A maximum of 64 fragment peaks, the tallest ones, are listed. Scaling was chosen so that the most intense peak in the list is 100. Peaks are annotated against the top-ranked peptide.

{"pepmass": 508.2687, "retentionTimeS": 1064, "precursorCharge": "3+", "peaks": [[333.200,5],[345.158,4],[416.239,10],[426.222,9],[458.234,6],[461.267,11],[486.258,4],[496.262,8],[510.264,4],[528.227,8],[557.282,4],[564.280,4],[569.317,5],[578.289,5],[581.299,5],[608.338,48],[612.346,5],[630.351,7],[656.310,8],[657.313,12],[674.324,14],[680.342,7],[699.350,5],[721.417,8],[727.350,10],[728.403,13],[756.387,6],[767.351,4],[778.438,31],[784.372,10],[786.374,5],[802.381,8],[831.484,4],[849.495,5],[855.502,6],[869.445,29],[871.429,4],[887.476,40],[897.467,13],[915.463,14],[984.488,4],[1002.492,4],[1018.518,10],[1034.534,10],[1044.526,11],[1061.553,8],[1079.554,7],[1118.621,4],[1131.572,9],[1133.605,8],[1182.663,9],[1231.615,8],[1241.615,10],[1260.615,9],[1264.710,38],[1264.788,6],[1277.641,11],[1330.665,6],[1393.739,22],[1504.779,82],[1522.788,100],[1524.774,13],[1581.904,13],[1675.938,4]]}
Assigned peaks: y8-H2O^2+ (416.239) | b8^2+ (458.234) | y4 (461.267) | y5 (608.338) | b5-H2O (656.310) | b5 (674.324) | b12-NH3^2+ (680.342) | y6 (721.417) | b6-H2O (727.350) | y7 (778.438) | b7-H2O (784.372) | b7 (802.381) | a8 (887.476) | b8 (915.463) | b9-H2O (1044.526) | y11 (1264.710) | y12 (1393.739) | precursor (1522.788)
Interpretation: EEMRKAGIFQSVK
Probability correct: 0.99
Chemical formula: C66H111N19O20S
Intensity explained: 49%
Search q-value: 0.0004
Order taken from the database: M3-K5, Q10-K13

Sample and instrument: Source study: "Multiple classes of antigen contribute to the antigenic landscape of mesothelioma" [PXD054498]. The analysed material came from Homo sapiens. These peptides were analyzed without prior protease digestion. Note that the instrument was Bruker Daltonics timsTOF series.